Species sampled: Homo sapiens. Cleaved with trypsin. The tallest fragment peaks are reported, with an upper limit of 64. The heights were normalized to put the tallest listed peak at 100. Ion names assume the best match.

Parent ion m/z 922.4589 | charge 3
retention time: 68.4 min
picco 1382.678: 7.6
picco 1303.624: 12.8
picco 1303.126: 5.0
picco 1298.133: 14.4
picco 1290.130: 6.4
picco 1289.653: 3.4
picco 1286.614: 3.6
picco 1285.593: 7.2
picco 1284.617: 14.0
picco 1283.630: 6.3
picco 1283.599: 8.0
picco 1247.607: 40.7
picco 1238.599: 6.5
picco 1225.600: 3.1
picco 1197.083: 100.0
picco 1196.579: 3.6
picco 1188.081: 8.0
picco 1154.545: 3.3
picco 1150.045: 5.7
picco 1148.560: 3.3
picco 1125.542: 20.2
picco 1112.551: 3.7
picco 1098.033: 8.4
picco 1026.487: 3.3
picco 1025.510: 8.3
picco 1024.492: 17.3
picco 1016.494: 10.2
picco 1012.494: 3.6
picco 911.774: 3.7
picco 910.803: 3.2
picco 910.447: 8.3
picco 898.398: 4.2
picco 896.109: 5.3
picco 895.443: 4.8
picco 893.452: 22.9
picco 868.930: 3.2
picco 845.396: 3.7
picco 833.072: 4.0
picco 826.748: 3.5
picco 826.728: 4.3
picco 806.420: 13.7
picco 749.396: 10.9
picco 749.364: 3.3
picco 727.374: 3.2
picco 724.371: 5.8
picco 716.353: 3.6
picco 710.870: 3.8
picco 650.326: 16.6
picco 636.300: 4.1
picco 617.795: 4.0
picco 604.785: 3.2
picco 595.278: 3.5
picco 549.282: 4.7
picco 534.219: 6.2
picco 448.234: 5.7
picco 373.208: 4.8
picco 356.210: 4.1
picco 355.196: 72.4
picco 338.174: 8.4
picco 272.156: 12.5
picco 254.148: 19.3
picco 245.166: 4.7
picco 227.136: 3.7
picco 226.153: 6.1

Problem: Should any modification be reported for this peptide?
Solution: Yes, list carbamidomethylation on the N-terminus and carbamidomethylation on C23.

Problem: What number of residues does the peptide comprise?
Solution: Length: 25 residues.

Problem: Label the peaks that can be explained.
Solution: 448.234 = y3 +C[+57.0215]LR | 549.282 = y4 +T | 650.326 = y5 +T | 749.396 = y6 +V | 806.420 = y7 +G | 893.452 = y8 +S | 1024.492 = y9 +M | 1125.542 = y10 +T | 1196.579 = y11 +A | 1283.599 = y12 +S | 1382.678 = y13 +V | 1016.494 = y19++ | 1098.033 = y20++ +Y | 1148.560 = y21++ +T | 1197.083 = y22++ +P | 1247.607 = y23++ +T | 1298.133 = y24++ +T | 373.208 = b3 +[+57.0215]-LTT | 1188.081 = y22-H2O++ | 1238.599 = y23-H2O++ | 254.148 = b2-H2O | 355.196 = b3-H2O | 534.219 = PTYGD internal

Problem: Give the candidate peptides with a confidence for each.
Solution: [+57.0215]-LTTPTYGDLNHLVSATMSGVTTC[+57.0215]LR
Assignment confidence: fairly high, 90%

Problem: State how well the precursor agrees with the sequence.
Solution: The error is +0.9 ppm relative to the theoretical m/z of 922.4581.

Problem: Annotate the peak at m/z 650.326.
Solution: m/z 650.326 is labelled y5, which refers to the last 5 residues (TTCLR), charge 1+.

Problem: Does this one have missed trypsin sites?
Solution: There are none.